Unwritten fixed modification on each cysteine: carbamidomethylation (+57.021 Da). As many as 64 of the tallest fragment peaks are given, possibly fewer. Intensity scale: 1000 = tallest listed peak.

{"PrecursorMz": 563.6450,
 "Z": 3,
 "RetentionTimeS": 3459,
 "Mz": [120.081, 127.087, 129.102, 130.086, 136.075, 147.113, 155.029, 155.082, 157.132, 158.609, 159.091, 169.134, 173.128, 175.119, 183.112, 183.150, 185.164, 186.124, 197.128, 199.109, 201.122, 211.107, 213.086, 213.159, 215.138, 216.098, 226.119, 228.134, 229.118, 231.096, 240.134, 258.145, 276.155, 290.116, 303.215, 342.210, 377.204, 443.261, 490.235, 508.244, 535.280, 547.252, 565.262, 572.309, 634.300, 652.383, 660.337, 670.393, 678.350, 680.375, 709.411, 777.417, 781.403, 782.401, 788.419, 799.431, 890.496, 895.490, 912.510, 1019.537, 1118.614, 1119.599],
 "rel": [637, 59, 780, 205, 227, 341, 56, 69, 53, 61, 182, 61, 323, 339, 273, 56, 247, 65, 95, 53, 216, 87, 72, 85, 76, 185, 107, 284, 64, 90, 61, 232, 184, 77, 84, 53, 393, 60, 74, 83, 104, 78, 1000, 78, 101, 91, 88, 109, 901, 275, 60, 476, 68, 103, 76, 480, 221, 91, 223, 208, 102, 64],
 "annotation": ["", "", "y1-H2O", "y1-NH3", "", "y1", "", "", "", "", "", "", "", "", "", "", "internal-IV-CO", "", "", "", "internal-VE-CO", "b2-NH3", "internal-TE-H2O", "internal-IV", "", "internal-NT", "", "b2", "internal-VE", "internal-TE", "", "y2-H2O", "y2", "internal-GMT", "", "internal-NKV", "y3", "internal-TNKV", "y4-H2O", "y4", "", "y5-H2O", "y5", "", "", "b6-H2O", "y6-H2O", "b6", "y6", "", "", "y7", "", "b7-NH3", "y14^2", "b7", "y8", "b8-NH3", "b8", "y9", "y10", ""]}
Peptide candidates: {"LNTNKVEIVIGMTEK": 0.99}
Chemical formula: C73H129N19O24S; Mass error: -2.8 ppm; Backbone bonds with an ion: 12 of 14; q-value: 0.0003; Organism: Dreissena polymorpha; Neutral mass: 1687.913 Da; Order not shown by the fragments: T3-K5

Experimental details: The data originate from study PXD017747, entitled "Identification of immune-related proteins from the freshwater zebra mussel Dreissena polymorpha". The sample under study is from Dreissena polymorpha. Cleaved with trypsin. The instrument in this experiment was Q Exactive HF.